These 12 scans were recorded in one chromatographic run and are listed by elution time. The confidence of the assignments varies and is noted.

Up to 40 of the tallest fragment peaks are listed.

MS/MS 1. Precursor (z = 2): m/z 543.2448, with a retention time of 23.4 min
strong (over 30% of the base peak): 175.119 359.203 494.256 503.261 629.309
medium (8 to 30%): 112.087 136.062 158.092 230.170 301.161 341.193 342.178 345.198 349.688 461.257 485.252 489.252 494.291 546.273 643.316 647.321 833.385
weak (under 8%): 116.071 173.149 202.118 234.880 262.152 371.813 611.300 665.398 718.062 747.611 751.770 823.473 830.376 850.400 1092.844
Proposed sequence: [TMT6plex]-DGSGT[Phospho]PSR
Conf.: 98%
Alternative assignments: none close
Mods: a TMT 6/10/11-plex tag on the N-terminus and phosphorylation on T5
Error: -0.2 ppm
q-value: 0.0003
Organism: Homo sapiens
Peak identities: 112.09 [imm R-NH3], 158.09 [y1-NH3], 175.12 [y1], 230.17 [intact tag], 262.15 [y2], 341.19 [y3-H2O], 342.18 [y3-NH3], 345.20 [b1], 359.20 [y3], 461.26 [a3], 489.25 [b3], 494.26 [precursor-H3PO4++], 546.27 [b4], 629.31 [b5-H3PO4], 643.32 [y7-H3PO4]

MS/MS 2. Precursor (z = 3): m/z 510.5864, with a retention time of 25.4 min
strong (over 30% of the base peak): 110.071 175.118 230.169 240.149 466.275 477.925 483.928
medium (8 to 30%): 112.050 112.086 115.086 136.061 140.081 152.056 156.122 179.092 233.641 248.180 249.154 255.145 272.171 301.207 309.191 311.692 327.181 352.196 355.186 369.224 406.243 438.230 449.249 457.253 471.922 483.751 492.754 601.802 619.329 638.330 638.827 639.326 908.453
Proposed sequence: [TMT6plex]-AS[Phospho]HSSERPPPR
Conf.: 95%
Alternative assignments: none close
Mods: a TMT 6/10/11-plex tag on the N-terminus and phosphorylation on S2
Error: +1.5 ppm
Organism: Homo sapiens
Peak identities: 110.07 [imm H], 112.09 [imm R-NH3], 175.12 [y1], 230.17 [intact tag], 233.64 [y4++], 255.15 [y2-NH3], 272.17 [y2], 301.21 [b1], 311.69 [y5++], 352.20 [y3-NH3], 369.22 [y3], 449.25 [y4-NH3], 466.28 [y4], 477.93 [precursor-H3PO4+++], 483.75 [b7-H3PO4++], 908.45 [y8-NH3]

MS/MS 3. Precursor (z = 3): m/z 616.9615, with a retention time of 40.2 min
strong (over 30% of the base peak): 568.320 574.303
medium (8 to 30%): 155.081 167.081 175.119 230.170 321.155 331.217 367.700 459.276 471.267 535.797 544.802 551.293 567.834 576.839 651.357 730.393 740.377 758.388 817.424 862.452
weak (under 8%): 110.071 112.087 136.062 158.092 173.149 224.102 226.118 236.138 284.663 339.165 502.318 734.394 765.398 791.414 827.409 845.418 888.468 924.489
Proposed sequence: [TMT6plex]-TQDPSSPGTT[Phospho]PPQAR
Conf.: 70%
Alternative assignments: [TMT6plex]-TQDPSS[Phospho]PGTTPPQAR (prob. 20%)
The site of the modification is ambiguous.
Organism: Homo sapiens
Peak identities, assuming the first: 112.09 [imm R-NH3], 155.08 [int PG], 158.09 [y1-NH3], 175.12 [y1], 226.12 [int PQ], 230.17 [intact tag], 236.14 [y4++], 284.66 [y5++], 331.22 [b1], 459.28 [b2], 471.27 [y4], 551.29 [y5-NH3], 568.32 [y5], 574.30 [b3], 651.36 [y6-H3PO4], 730.39 [a5], 740.38 [b5-H2O], 758.39 [b5], 817.42 [a6], 827.41 [b6-H2O], 845.42 [b6]

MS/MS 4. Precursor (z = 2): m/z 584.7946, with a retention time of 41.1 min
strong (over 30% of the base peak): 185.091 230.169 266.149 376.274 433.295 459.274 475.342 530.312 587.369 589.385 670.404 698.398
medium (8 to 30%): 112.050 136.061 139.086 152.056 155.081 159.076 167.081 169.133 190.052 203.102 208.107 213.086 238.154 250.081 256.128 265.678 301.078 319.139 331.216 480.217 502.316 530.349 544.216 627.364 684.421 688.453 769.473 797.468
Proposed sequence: [TMT6plex]-TQAPAVAT[Phospho]T
Conf.: 80%
Alternative assignments: [TMT6plex]-TQAPAVATT[Phospho] (prob. 20%)
The site of the modification is ambiguous.
Organism: Homo sapiens
Peak identities, assuming the first: 203.10 [y2-H3PO4], 230.17 [intact tag], 301.08 [y2], 331.22 [b1], 459.27 [b2], 502.32 [a3], 530.31 [b3], 627.36 [b4], 670.40 [a5], 698.40 [b5], 769.47 [a6], 797.47 [b6]

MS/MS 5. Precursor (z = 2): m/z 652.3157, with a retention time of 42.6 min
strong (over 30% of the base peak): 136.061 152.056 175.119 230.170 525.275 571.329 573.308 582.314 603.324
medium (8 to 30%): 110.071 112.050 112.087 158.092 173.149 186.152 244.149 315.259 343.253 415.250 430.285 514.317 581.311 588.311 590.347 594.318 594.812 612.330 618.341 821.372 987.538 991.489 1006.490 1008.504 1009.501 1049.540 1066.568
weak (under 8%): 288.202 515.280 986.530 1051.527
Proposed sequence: [TMT6plex]-NAVT[Phospho]SM[Oxidation]SIR
Conf.: 50%
Alternative assignments: [TMT6plex]-NAVTS[Phospho]M[Oxidation]SIR (prob. 30%); [TMT6plex]-NAVTSM[Oxidation]S[Phospho]IR (prob. 15%)
The site of the modification is ambiguous.
Organism: Homo sapiens
Peak identities, assuming the first: 112.09 [imm R-NH3], 158.09 [y1-NH3], 175.12 [y1], 230.17 [intact tag], 288.20 [y2], 415.25 [b2], 514.32 [b3], 603.32 [precursor-H3PO4++]

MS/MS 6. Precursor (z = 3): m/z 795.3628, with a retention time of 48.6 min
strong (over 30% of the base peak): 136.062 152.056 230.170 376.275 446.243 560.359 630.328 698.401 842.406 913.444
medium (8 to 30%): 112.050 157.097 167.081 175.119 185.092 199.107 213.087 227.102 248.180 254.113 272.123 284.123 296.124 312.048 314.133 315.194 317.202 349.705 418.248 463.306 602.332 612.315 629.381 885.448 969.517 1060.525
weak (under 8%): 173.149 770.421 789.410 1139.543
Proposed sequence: [TMT6plex]-SEPSPDAPESPSSC[Carbamidomethyl]S[Phospho]PSK[TMT6plex]
Conf.: 98%
Alternative assignments: none close
Mods: a TMT 6/10/11-plex tag on the N-terminus, carbamidomethylation on C14, phosphorylation on S15 and a TMT 6/10/11-plex tag on K18
Error: +0.4 ppm
Organism: Homo sapiens
Peak identities: 157.10 [int PS-CO], 167.08 [int PS-H2O], 185.09 [int PS], 199.11 [int EP-CO], 213.09 [int PD], 227.10 [int EP], 230.17 [intact tag], 254.11 [int SPS-H2O], 272.12 [int SPS], 284.12 [int PDA], 296.12 [int EPS-H2O], 314.13 [int EPS], 315.19 [y4-H3PO4++], 317.20 [b1], 376.28 [y1], 418.25 [a2], 446.24 [b2], 463.31 [y2], 560.36 [y3], 602.33 [a4], 612.32 [b4-H2O], 629.38 [y4-H3PO4], 630.33 [b4], 789.41 [y5-H3PO4], 842.41 [b6], 885.45 [a7], 913.44 [b7], 1060.53 [y8-H3PO4], 1139.54 [b9]

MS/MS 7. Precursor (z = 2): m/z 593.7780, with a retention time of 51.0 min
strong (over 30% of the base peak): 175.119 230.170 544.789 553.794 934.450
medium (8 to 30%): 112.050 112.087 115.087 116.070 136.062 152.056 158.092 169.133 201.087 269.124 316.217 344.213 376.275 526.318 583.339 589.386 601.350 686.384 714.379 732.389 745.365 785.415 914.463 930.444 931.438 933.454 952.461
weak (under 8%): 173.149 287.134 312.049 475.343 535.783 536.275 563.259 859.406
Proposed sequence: [TMT6plex]-NLS[Phospho]GMAER
Conf.: 98%
Alternative assignments: none close
Mods: a TMT 6/10/11-plex tag on the N-terminus and phosphorylation on S3
Error: -0.1 ppm
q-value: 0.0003
Organism: Homo sapiens
Peak identities: 112.09 [imm R-NH3], 158.09 [y1-NH3], 175.12 [y1], 201.09 [int AE], 230.17 [intact tag], 287.13 [y2-NH3], 316.22 [a1], 344.21 [b1], 526.32 [b3-H3PO4], 544.79 [precursor-H3PO4++], 563.26 [y5], 583.34 [b4-H3PO4], 714.38 [b5-H3PO4], 745.37 [y7-H3PO4], 785.42 [b6-H3PO4], 914.46 [b7-H3PO4]

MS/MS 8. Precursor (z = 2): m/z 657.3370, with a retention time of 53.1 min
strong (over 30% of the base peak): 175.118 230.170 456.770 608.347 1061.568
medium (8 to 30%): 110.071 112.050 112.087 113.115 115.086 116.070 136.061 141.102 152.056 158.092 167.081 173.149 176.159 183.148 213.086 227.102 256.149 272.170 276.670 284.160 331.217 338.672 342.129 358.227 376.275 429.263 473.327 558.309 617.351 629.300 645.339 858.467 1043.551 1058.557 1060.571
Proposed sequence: [TMT6plex]-QAESLS[Phospho]LTR
Conf.: 55%
Alternative assignments: [TMT6plex]-QAESLSLT[Phospho]R (prob. 40%)
The site of the modification is ambiguous.
Organism: Homo sapiens
Peak identities, assuming the first: 112.09 [imm R-NH3], 158.09 [y1-NH3], 175.12 [y1], 230.17 [intact tag], 358.23 [b1], 429.26 [b2], 558.31 [b3], 608.35 [precursor-H3PO4++], 645.34 [b4], 858.47 [y8-H3PO4]

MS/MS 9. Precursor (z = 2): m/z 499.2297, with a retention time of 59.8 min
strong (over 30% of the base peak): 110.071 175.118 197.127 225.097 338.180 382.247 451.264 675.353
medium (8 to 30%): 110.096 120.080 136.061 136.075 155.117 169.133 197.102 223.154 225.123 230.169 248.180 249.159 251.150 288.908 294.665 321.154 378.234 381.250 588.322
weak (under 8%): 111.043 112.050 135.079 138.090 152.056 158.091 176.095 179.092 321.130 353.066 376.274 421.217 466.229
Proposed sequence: [Acetyl]-S[Phospho]LSHLYR
Conf.: 99%
Alternative assignments: none close
Mods: acetylation on the N-terminus and phosphorylation on S1
Error: +1.9 ppm
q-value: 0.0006
Organism: Homo sapiens
Peak identities: 110.07 [imm H], 136.08 [imm Y], 158.09 [y1-NH3], 175.12 [y1], 197.10 [int SH-CO], 223.15 [int HL-CO], 225.10 [int SH], 225.12 [b2-H3PO4], 251.15 [int HL], 294.67 [y4++], 321.15 [y2-NH3], 338.18 [y2], 451.26 [y3], 588.32 [y4], 675.35 [y5]

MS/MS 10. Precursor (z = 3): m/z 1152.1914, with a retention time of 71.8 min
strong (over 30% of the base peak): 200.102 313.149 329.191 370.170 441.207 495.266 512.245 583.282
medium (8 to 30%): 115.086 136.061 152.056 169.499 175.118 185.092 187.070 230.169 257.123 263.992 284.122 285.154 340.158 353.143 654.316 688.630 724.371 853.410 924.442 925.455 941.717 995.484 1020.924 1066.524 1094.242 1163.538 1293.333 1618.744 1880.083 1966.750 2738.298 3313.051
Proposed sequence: [Acetyl]-AAQGAAAAVAAGTSGVAGEGEPGPGENAAAEGTAPS[Phospho]PGR
Conf.: 90%
Alternative assignments: none close
Mods: acetylation on the N-terminus and phosphorylation on S36
Error: +2.6 ppm
Organism: Homo sapiens
Peak identities: 175.12 [y1], 185.09 [b2], 187.07 [int GE], 200.10 [int AQ], 257.12 [int AQG], 284.12 [int GEP], 285.15 [a3], 313.15 [b3], 329.19 [y3], 353.14 [b4-NH3], 370.17 [b4], 441.21 [b5], 495.27 [y5-H3PO4], 512.25 [b6], 583.28 [b7], 654.32 [b8], 724.37 [y8-H3PO4], 853.41 [y9-H3PO4], 924.44 [y10-H3PO4], 995.48 [y11-H3PO4], 1066.52 [y12-H3PO4]

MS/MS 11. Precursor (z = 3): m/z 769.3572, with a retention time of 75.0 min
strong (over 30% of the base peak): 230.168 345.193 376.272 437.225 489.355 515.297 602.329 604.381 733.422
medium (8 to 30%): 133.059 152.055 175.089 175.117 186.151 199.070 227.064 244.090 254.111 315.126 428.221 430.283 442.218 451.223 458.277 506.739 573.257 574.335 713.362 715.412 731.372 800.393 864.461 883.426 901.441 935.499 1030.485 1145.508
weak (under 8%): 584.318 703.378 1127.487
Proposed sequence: [TMT6plex]-DIGSES[Phospho]TEDQAMEDIK[TMT6plex]
Conf.: 75%
Alternative assignments: [TMT6plex]-DIGSEST[Phospho]EDQAMEDIK[TMT6plex] (prob. 25%)
The site of the modification is ambiguous.
Organism: Bos taurus
Peak identities, assuming the first: 230.17 [intact tag], 244.09 [int DQ], 315.13 [int DQA], 345.19 [b1], 376.27 [y1], 430.28 [a2], 458.28 [b2], 489.36 [y2], 515.30 [b3], 574.34 [a4], 584.32 [b4-H2O], 602.33 [b4], 604.38 [y3], 703.38 [a5], 713.36 [b5-H2O], 715.41 [y4-H2O], 731.37 [b5], 733.42 [y4], 800.39 [b6-H3PO4], 864.46 [y5], 901.44 [b7-H3PO4], 935.50 [y6], 1030.49 [b8-H3PO4], 1145.51 [b9-H3PO4]

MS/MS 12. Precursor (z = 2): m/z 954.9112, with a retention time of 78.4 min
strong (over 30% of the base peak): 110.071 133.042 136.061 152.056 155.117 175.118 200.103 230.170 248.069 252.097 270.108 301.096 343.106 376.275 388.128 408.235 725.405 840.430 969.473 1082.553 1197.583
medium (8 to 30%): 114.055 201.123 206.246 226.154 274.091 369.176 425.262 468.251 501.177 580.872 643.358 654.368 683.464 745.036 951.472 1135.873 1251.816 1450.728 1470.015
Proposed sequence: [Acetyl]-ASC[Carbamidomethyl]AS[Phospho]IDIEDATQHLR
Conf.: 80%
Alternative assignments: [Acetyl]-AS[Phospho]C[Carbamidomethyl]ASIDIEDATQHLR (prob. 15%)
The site of the modification is ambiguous.
Organism: Homo sapiens
Peak identities, assuming the first: 110.07 [imm H], 114.06 [b1], 133.04 [imm C(cam)], 175.12 [y1], 248.07 [int SC[Carbamidomethyl]], 343.11 [b3-H2O], 408.24 [y3-NH3], 425.26 [y3], 501.18 [b5-H3PO4], 654.37 [y5], 725.41 [y6], 840.43 [y7], 969.47 [y8], 1082.55 [y9], 1197.58 [y10], 1450.73 [y13-H3PO4]

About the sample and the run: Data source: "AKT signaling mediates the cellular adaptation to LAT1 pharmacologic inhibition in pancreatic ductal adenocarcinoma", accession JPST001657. This sample is of Homo sapiens origin. Cleavage enzyme: trypsin. MS/MS acquired on Q Exactive.